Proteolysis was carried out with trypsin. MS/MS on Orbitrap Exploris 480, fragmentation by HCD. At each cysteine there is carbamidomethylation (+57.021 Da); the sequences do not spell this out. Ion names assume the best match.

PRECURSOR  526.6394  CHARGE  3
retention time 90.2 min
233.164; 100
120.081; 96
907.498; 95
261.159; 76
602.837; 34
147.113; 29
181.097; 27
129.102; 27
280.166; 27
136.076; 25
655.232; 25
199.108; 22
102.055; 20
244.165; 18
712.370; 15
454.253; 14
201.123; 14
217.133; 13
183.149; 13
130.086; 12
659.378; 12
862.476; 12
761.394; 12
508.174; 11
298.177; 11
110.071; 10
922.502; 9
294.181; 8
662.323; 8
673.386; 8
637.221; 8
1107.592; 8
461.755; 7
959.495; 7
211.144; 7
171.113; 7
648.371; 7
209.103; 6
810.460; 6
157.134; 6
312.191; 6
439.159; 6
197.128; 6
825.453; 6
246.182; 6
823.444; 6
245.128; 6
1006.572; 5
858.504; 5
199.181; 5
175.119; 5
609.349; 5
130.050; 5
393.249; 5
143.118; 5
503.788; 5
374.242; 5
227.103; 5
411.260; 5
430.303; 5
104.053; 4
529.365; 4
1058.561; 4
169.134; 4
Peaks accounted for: 233.164 is a2, 120.081 is imm(F), 907.498 is y8, 261.159 is b2, 602.837 is y11^2, 147.113 is y1, 181.097 is int PT-H2O, 129.102 is y1-H2O, 280.166 is int PTV-H2O, 199.108 is int PT, 102.055 is imm(E), 454.253 is y8^2, 201.123 is int TV, 183.149 is int LP-CO, 130.086 is y1-NH3, 659.378 is y12^2, 298.177 is int PTV, 110.071 is imm(H), 662.323 is int PHNEAL, 673.386 is y6, 211.144 is int LP, 171.113 is int PT-CO, 312.191 is int LPT, 197.128 is int VP, 246.182 is y2, 1006.572 is y9, 503.788 is y9^2, 374.242 is b3, 411.260 is int LPTV, 430.303 is y4, 169.134 is int VP-CO
Peptide matches:
1. FLLPTVPHNEALVK, probability 99%
PTMs: none
Calculated monoisotopic mass: 1576.8977 Da
Precursor error: -0.9 ppm
Bonds covered: 8 of 13
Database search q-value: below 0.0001
Measured neutral mass: 1576.896 Da
Order not fixed by the main ion series: F1-L2, P4-T5, P7-H8, N9-E10, A11-L12
Another precursor seems to contribute: HADDSEPLSM[Oxidation]LAFK, charge 3, m/z 526.25; its peaks: 209.103 is b2, 294.181 is y2, 439.159 is b4, 655.232 is b6, 712.370 is y6, 825.453 is y7, 922.502 is y8